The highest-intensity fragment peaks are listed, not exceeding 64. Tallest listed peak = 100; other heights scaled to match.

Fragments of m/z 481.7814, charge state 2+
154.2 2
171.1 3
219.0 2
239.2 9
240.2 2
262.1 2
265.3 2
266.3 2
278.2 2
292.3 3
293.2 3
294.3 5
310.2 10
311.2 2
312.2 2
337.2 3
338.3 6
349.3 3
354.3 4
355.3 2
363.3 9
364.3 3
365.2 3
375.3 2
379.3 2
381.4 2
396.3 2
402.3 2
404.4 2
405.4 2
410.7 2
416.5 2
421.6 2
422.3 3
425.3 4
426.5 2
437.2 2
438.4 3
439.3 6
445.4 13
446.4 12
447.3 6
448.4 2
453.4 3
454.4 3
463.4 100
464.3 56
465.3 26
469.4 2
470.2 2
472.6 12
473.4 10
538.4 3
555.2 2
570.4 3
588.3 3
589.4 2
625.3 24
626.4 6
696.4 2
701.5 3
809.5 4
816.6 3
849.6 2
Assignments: y2 at 262.1, b3-H2O at 310.2, parent-H2O^2+ at 472.6, b6 at 701.5, b7 at 816.6
Peptide matches:
1) ITIPLYDK 0.55
2) IDFIVIDK 0.10
3) another sequence or form 0.35
Precursor neutral mass: 961.548 Da

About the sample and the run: Sample from Clostridioides difficile 050-P50-2011. The study examines how Clostridioides difficile adapts to iron limitation and what role the ferric uptake regulator Fur plays, using transcriptomics, proteomics and metabolomics. Wild type and a fur mutant were grown in minimal medium with low (0.2 µM) or high (15 µM) iron and harvested in exponential phase. Recorded for this sample: material: cells (cytoplasmic proteome); genotype: wild type; treatment: high iron; dose: 15 µM iron; time: exponential growth phase; medium: Clostridium difficile minimal medium (CDMM). Digestion: trypsin. Peptides were fragmented with CID and the spectra were recorded on LTQ Orbitrap Elite. Fragment m/z values are accurate only to about 0.5.